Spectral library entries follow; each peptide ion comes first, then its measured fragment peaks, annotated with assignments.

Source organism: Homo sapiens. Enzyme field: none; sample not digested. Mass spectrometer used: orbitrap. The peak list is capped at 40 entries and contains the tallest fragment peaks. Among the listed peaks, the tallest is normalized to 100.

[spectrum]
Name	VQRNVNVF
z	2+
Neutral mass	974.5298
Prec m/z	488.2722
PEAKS
70.066 / 7.0 | 72.081 / 92.5 [immonium V] | 84.081 / 6.5 | 86.097 / 17.6 | 87.056 / 8.1 [immonium N]
107.050 / 4.4 | 110.072 / 3.8 | 120.057 / 6.9 | 120.081 / 36.8 [immonium F] | 129.102 / 5.1
136.075 / 12.7 | 165.054 / 3.6 | 166.086 / 28.5 [y1] | 182.081 / 9.9 | 186.123 / 8.0 [internal NV-CO]
214.118 / 5.4 [internal NV] | 265.153 / 4.7 [y2] | 280.127 / 3.9 | 325.173 / 4.6 | 327.085 / 4.5
347.684 / 5.0 [b6-NH3++] | 391.733 / 4.7 | 405.732 / 3.9 [b7++] | 428.306 / 10.6 | 484.258 / 4.7
498.278 / 9.3 [b4] | 569.354 / 19.3 [a5] | 597.346 / 19.9 [b5] | 612.321 / 12.2 | 666.362 / 11.0
667.409 / 4.8 | 683.394 / 5.9 [a6] | 694.363 / 4.4 [b6-NH3] | 695.425 / 6.6 | 711.388 / 100.0 [b6]
748.402 / 4.6 [y6] | 765.432 / 14.7 | 782.458 / 28.1 [a7] | 810.455 / 9.2 [b7] | 811.443 / 4.2
Match probability: 0.99